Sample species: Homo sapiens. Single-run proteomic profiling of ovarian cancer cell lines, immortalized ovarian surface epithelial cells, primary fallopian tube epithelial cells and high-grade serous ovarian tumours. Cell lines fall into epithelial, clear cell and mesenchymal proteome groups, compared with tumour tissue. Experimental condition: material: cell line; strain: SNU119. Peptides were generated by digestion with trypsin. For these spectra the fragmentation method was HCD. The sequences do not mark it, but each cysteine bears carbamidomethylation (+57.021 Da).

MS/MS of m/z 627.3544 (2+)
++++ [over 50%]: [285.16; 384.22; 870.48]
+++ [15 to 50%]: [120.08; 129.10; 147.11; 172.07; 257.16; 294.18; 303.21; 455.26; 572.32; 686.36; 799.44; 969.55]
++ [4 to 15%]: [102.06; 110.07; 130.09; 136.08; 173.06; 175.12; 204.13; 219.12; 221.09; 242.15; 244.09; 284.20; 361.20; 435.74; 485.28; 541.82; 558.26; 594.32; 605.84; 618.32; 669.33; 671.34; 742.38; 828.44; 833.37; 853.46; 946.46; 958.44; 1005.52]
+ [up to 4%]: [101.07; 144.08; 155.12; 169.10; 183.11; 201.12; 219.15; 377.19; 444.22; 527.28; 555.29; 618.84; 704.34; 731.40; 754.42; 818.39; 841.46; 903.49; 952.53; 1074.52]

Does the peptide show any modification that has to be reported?
Yes, report carbamylation on the N-terminus.

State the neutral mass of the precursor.
Take the m/z, subtract 1.00728, multiply what remains by 2, and you get 1252.694 Da.

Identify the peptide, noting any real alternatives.
(+43.01)-GALVAINPGDRK, very strong, 99%

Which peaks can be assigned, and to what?
y1-H2O	129.10
y1-NH3	130.09
a2	144.08
y1	147.11
b2	172.07
GD internal	173.06
a3	257.16
ALV internal	284.20
b3	285.16
y2	303.21
b4	384.22
y8(2+)	435.74
b5	455.26
y9(2+)	485.28
y10(2+)	541.82
y5-NH3	555.29
y5	572.32
precursor-NH3(2+)	618.84
y6-NH3	669.33
y6	686.36
y7	799.44
y8-NH3	853.46
y8	870.48
y9	969.55